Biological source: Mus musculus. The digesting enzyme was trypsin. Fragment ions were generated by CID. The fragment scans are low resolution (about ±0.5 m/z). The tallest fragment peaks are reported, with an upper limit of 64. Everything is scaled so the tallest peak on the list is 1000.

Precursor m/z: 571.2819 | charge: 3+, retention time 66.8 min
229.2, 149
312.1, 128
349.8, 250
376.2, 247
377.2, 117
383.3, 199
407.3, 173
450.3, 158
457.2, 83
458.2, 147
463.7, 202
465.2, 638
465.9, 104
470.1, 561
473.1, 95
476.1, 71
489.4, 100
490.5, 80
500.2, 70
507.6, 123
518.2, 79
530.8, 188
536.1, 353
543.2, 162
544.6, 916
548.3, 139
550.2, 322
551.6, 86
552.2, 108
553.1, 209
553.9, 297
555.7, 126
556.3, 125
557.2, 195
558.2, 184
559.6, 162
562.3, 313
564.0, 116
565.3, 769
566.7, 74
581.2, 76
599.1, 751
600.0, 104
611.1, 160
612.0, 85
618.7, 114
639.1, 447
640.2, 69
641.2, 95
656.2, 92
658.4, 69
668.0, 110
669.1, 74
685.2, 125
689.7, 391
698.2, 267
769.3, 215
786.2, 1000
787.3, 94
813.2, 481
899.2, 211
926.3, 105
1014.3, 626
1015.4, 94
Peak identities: {"y2 +HR": 312.1, "y4 +SA": 470.1, "y5 +E": 599.1, "y6 +V": 698.2, "y6^2": 349.8, "y7 +D": 813.2, "y7^2": 407.3, "y8 +L": 926.3, "y8^2": 463.7, "y10^2 +YF": 618.7, "b2 +(+229.16)-MD": 476.1, "b3 +Y": 639.1, "b4 +F": 786.2, "b6 +LD": 1014.3, "b6^2": 507.6, "b7^2 +V": 557.2, "b11^2": 769.3, "y5-H2O": 581.2, "b7-H2O^2": 548.3, "b9-H2O^2": 656.2, "a3": 611.1, "precursor-H2O^3": 565.3, "y5 M+1": 600.0, "b3 M+1": 640.2, "b4 M+1": 787.3, "b6 M+1": 1015.4}
Putative peptide: (+229.16)-MDYFLDVESAHR 0.99
PTMs: a TMT 6/10/11-plex tag on the N-terminus
Formula: C73[13C]4H115N18[15N]O23S
Error: +0.0 ppm
Bonds covered: 9 of 11
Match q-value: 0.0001
Taxon: Mus musculus
Residues the ladder does not order: M1-D2, S9-A10